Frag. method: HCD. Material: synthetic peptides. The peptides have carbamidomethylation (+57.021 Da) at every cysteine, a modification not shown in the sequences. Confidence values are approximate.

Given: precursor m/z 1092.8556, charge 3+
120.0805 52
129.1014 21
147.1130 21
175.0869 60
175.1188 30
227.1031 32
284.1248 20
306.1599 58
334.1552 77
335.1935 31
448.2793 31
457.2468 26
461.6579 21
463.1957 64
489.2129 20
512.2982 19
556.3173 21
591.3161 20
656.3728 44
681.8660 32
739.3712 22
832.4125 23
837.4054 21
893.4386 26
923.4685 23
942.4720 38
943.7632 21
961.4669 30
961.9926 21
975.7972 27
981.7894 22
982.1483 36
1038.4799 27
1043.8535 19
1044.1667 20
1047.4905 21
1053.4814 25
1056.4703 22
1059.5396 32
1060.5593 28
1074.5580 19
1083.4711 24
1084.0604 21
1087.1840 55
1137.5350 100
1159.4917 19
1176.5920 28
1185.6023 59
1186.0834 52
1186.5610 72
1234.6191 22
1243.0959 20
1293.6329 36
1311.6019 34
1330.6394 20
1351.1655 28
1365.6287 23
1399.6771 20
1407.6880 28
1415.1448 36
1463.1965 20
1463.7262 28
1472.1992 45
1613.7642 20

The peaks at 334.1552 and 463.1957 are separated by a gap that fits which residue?
Gap 129.0405: glutamate (E), residue mass 129.0426.

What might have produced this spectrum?
FWELDTDHDLLIDADDLARHNDHALSTK (almost certain)

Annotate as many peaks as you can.
b2 (334.1552), b3 (463.1957), y21^2+ (1185.6023), a2 (306.1599), p-NH3^3+ (1087.1840), Imm-F (120.0805), y26^2+ (1472.1992), y6 (656.3728), b24^2+ (1415.1448), y23^2+ (1293.6329), y19^2+ (1059.5396), y12^2+ (681.8660), y4 (448.2793), y3 (335.1935), y25^2+ (1407.6880), y24^2+ (1351.1655), y21-H2O^2+ (1176.5920), y15^2+ (832.4125), y13^2+ (739.3712), y1 (147.1130), y1-H2O (129.1014), b13 (1613.7642), y22^2+ (1243.0959), b25-NH3^2+ (1463.1965), b9 (1159.4917)

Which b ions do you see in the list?
b2, b3, b9, b13 and b24.

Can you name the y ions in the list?
y1, y3, y4, y6, y12, y13, y15, y19, y21, y22, y23, y24, y25 and y26.